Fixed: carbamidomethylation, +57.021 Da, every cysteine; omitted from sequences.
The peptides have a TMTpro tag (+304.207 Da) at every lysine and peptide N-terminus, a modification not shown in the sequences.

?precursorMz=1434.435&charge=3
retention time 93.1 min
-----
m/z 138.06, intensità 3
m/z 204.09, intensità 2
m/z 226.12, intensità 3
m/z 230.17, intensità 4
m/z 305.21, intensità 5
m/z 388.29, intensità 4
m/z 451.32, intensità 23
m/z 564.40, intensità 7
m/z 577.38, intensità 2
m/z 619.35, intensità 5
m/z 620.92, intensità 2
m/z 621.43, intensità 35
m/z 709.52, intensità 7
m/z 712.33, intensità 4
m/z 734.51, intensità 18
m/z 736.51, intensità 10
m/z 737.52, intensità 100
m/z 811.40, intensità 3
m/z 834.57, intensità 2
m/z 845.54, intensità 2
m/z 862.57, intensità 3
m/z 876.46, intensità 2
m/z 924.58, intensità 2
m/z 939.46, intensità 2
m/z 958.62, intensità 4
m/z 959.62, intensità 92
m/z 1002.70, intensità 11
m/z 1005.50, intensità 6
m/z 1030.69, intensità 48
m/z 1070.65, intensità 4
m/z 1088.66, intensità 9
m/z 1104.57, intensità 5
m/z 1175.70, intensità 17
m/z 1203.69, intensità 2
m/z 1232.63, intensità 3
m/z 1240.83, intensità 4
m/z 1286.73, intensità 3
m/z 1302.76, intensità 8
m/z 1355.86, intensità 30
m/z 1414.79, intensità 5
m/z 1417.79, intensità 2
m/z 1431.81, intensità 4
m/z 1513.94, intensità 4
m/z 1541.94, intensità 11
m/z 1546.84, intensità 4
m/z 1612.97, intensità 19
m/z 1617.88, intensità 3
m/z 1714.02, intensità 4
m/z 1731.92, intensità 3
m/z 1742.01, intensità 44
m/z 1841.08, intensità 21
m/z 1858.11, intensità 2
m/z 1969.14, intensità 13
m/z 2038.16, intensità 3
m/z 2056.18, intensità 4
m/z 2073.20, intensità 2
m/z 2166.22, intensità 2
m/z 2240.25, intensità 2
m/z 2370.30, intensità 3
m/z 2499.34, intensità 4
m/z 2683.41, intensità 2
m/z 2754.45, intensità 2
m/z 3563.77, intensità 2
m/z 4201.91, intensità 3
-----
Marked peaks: int(PQ) (226.12); intact tag (305.21); y1 (451.32); y2 (564.40); int(PPVPLD) (619.35); b6^2 (620.92); y3 (621.43); a1 (709.52); int(PLDWAE) (712.33); y4 (734.51); b1 (737.52); b2 (834.57); y5-NH3 (845.54); y5 (862.57); y6 (959.62); a4 (1002.70); b4 (1030.69); y7-H2O (1070.65); y7 (1088.66); y8 (1175.70); b6 (1240.83); y9-NH3 (1286.73); b7 (1355.86); y10-NH3 (1414.79); y10 (1431.81); a8 (1513.94); b8 (1541.94); y11 (1546.84); b9 (1612.97); y12 (1617.88); a10 (1714.02); y13 (1731.92); b10 (1742.01); b11 (1841.08); b12 (1969.14); b13-H2O (2038.16); b13 (2056.18); b14-H2O (2166.22); b16 (2370.30); b17 (2499.34)
Best match: KPPVPLDWAEVQSQGEEANADQQSEPQLGLK
Confidence in the match: confident
Mods: only the fixed ones; Elemental formula: C171[13C]21H305N43[15N]6O61; Intensity explained: 88%; Cleavages seen: 25 of 30; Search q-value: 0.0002; Protein: SUMO-activating enzyme subunit 2 (Uba2, B1WC32); Location: 277-307; Organism: Rattus norvegicus; Residues the ladder does not order: P3-V4, P5-L6, Q14-E16

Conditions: organism=Rattus norvegicus. Recorded for this sample: material: hippocampus; time: young adult (8 weeks old at start); tmt mix: ethanol gavage and water gavage rats; fraction: 2. For digestion, trypsin was used. Data acquired on Q Exactive HF.